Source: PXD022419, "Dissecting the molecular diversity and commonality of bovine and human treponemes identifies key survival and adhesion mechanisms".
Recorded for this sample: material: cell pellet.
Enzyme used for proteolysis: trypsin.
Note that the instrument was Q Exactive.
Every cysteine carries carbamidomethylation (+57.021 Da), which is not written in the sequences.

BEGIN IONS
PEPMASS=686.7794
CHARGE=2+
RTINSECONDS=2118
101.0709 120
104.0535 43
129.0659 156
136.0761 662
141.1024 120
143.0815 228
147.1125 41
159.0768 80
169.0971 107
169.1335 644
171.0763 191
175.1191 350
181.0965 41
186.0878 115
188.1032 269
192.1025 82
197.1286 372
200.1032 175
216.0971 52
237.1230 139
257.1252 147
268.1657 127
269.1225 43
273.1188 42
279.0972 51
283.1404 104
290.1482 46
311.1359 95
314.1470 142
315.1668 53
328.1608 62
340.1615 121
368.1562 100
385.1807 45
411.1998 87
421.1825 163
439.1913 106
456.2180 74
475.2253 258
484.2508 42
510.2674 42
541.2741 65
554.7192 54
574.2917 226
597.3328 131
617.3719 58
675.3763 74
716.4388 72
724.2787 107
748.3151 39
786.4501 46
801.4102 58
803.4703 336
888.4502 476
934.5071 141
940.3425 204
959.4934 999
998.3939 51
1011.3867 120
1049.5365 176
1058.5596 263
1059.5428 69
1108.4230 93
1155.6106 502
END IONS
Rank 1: YTPASEGMDMDR
Assignment confidence: 0.99
Competing matches: nothing close
Modifications: none | Molecular formula: C55H85N15O22S2 | Monoisotopic mass: 1371.5435 Da | Error: +0.5 ppm | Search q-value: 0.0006 | Protein match: Peptidase M16 (FUT82_13050, A0A0B7GR12) | Stretches of unproven order: Y1-T2, S5-E6, G7-D9
What each peak is:
mz,ion
136.0761,Imm-Y
175.1191,y(1)
940.3425,y(8)
421.1825,y(3)
237.1230,a(2)
1011.3867,y(9)
724.2787,y(6)
1108.4230,y(10)
554.7192,y(10) 2+
290.1482,y(2)
104.0535,Imm-M
273.1188,y(2)-NH3
Likely co-fragmented peptide: NTPVASNLVGQDR, charge 2, m/z 685.86; its peaks: b(2) 216.0971, y(4) 475.2253, y(5) 574.2917, y(8) 888.4502, y(10) 1058.5596, y(11) 1155.6106